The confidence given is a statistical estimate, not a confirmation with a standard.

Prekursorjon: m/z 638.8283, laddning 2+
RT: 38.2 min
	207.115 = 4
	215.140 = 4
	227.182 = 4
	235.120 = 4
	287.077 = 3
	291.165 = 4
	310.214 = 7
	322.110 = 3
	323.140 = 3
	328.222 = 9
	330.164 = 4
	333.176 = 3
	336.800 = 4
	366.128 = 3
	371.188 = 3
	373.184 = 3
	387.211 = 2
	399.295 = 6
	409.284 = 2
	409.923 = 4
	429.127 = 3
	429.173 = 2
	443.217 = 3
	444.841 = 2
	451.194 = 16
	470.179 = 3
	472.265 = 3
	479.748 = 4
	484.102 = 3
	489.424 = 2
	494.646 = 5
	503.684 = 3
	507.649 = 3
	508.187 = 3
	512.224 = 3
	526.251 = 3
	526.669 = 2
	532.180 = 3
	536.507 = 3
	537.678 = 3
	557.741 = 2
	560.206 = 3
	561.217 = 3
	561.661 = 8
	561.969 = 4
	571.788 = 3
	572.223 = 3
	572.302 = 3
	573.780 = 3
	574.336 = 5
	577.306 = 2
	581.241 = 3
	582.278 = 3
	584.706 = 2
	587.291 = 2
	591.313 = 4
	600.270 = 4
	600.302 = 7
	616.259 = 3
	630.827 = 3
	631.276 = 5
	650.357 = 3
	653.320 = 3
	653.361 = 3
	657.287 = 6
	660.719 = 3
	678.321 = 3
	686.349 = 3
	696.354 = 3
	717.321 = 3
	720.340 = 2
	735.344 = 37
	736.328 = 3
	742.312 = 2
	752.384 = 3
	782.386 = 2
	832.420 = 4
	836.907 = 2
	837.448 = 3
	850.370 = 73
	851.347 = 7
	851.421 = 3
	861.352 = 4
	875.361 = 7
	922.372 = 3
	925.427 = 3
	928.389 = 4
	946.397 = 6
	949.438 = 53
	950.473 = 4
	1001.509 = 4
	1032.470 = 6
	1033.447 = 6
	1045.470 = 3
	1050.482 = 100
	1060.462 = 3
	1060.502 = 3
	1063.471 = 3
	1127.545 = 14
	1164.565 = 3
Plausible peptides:
1) LITVDGNIC(cam)SGK (99%)
Modified residues: carbamidomethylation on C9
Molecular formula: C53H93N15O19S
Precursor mass error: -5.7 ppm
Cleavages seen: 7 of 11
From protein: NADH dehydrogenase [ubiquinone] 1 alpha subcomplex subunit 10, mitochondrial (NDUFA10, P34942)
Protein positions: 47-58
Organism: Bos taurus
Stretches of unproven order: N7-I8, S10-K12
Fragment annotation:
  291.165 y3
  451.194 y4
  678.321 y6
  735.344 y7
  850.370 y8
  949.438 y9
  1050.482 y10
  328.222 b3
  1032.470 y10-H2O
  1033.447 y10-NH3
  573.780 y11-NH3^2+
  310.214 b3-H2O
  409.284 b4-H2O
  696.354 b7-NH3
  215.140 int(IT)

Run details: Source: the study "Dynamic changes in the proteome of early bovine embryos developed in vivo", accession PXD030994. The sample under study is from Bos taurus. The study follows proteome changes across preimplantation development of bovine embryos produced in vivo in superovulated, inseminated donor cows. Pools of embryos at successive stages (8-12 cell, morula, compact morula, blastocyst in these runs) were compared by label-free spectral counting, with pairwise comparisons between consecutive stages. Protein digestion was performed with trypsin. Spectrometer: timsTOF Pro.